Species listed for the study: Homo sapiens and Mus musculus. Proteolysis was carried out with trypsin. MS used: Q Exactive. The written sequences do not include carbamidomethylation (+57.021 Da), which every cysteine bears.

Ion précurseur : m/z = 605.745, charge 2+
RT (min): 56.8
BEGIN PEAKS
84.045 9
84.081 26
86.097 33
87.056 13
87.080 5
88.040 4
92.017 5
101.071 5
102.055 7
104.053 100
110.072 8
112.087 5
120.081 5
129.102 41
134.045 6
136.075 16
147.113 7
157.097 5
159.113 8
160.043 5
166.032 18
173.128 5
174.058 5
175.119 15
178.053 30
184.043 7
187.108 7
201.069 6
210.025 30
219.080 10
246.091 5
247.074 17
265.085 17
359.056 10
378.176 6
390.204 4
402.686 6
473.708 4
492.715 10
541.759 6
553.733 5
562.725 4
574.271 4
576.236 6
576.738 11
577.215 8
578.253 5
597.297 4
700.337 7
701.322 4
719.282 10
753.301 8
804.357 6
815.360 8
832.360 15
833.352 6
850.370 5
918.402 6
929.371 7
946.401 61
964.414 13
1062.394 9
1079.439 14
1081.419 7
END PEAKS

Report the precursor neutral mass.
That works out to 1209.475 Da: (m/z − 1.00728) × 2.

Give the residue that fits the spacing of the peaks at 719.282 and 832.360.
The gap amounts to 113.078; the matching residue is leucine or isoleucine (L/I) at residue mass 113.084.

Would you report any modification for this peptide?
No modifications to list.

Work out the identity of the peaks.
134.045 -> y1 +D, 265.085 -> y2 +M, 850.370 -> y7, 964.414 -> y8 +N, 1079.439 -> y9 +D, 247.074 -> b2 +MD, 719.282 -> b6, 832.360 -> b7 +L, 946.401 -> b8 +N, 473.708 -> b8 2+, 833.352 -> y7-NH3, 929.371 -> b8-NH3, 219.080 -> a2, 918.402 -> a8, 246.091 -> internal NM, 86.097 -> immonium L/I, 87.056 -> immonium N, 88.040 -> immonium D, 104.053 -> immonium M, 112.087 -> immonium R-NH3

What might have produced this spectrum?
MDNSRDLNMD 99%

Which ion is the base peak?
m/z 104.053, ion immonium M, the immonium ion of methionine.

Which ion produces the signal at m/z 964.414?
The m/z 964.414 peak is y8, meaning the last 8 residues (NSRDLNMD), charge 1+.

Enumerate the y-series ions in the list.
y1, y2, y7, y8 and y9.

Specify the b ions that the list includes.
b2, b6, b7 and b8.